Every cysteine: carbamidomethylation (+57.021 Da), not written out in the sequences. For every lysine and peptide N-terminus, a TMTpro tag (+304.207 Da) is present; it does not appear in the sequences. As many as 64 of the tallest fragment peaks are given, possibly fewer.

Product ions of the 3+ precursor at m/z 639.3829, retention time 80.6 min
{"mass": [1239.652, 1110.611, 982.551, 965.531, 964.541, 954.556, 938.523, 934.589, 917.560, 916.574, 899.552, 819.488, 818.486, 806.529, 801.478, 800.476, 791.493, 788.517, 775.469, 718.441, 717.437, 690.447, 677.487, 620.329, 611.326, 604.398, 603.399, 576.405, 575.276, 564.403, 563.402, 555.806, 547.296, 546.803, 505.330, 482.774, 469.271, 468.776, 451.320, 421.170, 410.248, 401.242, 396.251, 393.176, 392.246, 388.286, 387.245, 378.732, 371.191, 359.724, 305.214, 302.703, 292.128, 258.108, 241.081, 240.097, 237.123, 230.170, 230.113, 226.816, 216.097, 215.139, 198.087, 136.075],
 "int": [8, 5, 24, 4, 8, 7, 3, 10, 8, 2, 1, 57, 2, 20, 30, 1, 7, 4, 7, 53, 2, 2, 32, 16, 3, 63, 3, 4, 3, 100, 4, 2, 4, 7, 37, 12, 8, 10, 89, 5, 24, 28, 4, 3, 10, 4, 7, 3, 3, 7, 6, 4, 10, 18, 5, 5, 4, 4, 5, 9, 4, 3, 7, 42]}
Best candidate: SLVNTYQEILK (very high)
Chemical formula: C75[13C]14H148N16[15N]4O25
Precursor error: -0.4 ppm
Measured neutral mass: 1915.127 Da
What each peak is:
- 136.075: immonium Y
- 198.087: internal NT-H2O
- 216.097: internal NT
- 230.113: internal QE-CO
- 240.097: internal QE-H2O
- 258.108: internal QE
- 292.128: internal YQ
- 305.214: cleaved tag
- 371.191: internal QEI
- 392.246: b1
- 393.176: internal TYQ
- 421.170: internal YQE
- 451.320: y1
- 505.330: b2
- 564.403: y2
- 576.405: a3
- 604.398: b3
- 677.487: y3
- 690.447: a4
- 718.441: b4
- 788.517: y4-H2O
- 791.493: a5
- 801.478: b5-H2O
- 806.529: y4
- 819.488: b5
- 916.574: y5-H2O
- 917.560: y5-NH3
- 934.589: y5
- 954.556: a6
- 964.541: b6-H2O
- 965.531: b6-NH3
- 982.551: b6
- 1110.611: b7
- 1239.652: b8

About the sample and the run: The peptides come from proteins digested with trypsin. Recorded on Orbitrap Fusion Lumos.